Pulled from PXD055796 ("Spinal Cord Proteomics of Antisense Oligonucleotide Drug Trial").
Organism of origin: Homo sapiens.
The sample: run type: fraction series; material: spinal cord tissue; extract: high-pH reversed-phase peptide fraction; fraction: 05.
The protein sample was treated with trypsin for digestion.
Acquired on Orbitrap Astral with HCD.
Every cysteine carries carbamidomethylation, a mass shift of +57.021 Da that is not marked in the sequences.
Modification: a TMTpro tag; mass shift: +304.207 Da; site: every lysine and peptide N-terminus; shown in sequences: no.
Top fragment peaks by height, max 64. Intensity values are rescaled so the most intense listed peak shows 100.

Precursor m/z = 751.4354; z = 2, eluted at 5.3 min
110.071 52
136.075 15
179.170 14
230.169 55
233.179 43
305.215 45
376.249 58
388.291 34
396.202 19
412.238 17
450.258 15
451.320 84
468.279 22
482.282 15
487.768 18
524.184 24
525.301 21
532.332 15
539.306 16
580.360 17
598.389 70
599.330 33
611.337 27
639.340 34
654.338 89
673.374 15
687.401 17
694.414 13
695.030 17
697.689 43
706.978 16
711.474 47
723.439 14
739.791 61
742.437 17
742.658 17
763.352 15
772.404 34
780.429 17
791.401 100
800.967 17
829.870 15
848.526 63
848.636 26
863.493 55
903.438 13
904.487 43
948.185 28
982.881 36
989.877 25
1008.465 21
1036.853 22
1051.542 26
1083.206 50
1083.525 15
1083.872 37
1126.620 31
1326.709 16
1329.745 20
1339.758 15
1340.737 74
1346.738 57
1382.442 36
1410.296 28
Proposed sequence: AYDHLFK
Chance of being right: 99%
Competing matches: none found
Chemical formula: C59[13C]14H110N12[15N]4O17 | Monoisotopic mass: 1500.8586 Da | Mass error: -1.6 ppm | Bonds covered: 6 of 6 | From protein: Ras-related protein Rab-13 (RAB13, P51153) | Position in protein: 4-10 | Observed mass: 1500.856 Da | Residues whose order the peaks leave open: none
Identified fragments: b4 (791.40); b3 (654.34); y1 (451.32); y2 (598.39); y4 (848.53); b1 (376.25); immonium H (110.07); y3 (711.47); whole tag (305.22); b5 (904.49); y6 (1126.62); b6 (1051.54); b4++ (396.20); precursor-H2O++ (742.44); b2 (539.31); immonium Y (136.08); y5++ (482.28)